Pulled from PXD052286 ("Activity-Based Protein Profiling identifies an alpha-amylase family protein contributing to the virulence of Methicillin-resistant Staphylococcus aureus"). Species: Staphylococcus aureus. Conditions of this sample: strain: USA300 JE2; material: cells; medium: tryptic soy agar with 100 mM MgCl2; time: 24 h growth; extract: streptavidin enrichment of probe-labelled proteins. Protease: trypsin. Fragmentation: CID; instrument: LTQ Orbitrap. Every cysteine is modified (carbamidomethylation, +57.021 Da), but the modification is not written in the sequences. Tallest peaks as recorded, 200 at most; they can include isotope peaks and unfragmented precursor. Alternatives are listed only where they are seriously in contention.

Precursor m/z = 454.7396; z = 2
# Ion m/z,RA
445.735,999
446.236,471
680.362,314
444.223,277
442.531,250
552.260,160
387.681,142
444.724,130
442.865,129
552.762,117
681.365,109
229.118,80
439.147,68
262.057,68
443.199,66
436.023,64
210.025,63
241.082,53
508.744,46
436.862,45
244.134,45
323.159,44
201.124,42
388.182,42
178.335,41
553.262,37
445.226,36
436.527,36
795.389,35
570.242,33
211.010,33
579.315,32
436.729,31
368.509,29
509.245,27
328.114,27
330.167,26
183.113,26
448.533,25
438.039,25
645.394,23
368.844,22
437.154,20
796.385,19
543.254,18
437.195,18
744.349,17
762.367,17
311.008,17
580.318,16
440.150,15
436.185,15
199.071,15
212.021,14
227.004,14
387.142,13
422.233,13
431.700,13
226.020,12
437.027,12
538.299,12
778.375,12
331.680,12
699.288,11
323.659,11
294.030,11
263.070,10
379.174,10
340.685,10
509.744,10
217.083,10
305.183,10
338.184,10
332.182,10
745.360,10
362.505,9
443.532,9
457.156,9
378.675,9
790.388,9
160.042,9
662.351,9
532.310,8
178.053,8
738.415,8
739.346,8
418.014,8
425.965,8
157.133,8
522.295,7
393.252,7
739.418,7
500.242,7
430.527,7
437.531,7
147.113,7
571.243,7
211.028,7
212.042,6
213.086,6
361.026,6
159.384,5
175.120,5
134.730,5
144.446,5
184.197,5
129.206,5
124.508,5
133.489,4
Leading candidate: LDTGEFVK 90%
PTMs: none; Chemical formula: C41H65N9O14; Calculated monoisotopic mass: 907.4651 Da; Precursor error: -0.5 ppm; Intensity explained: 45%; Source protein: 4,4'-diaponeurosporene oxygenase (crtP, Q99R73); Stretches of unproven order: F6-V7
Peak assignments: 147.113 y1; 393.252 y3; 522.295 y4; 579.315 y5; 680.362 y6; 340.685 y6^2+; 795.389 y7; 229.118 b2; 330.167 b3; 762.367 b7; 662.351 y6-18; 331.680 y6-18^2+; 201.124 a2; 445.735 precursor-18^2+; 199.071 internal DT-18; 217.083 internal DT; 332.182 y6-18^2+ isotope; 446.236 precursor-18^2+ isotope; 580.318 y5 isotope; 681.365 y6 isotope; 796.385 y7 isotope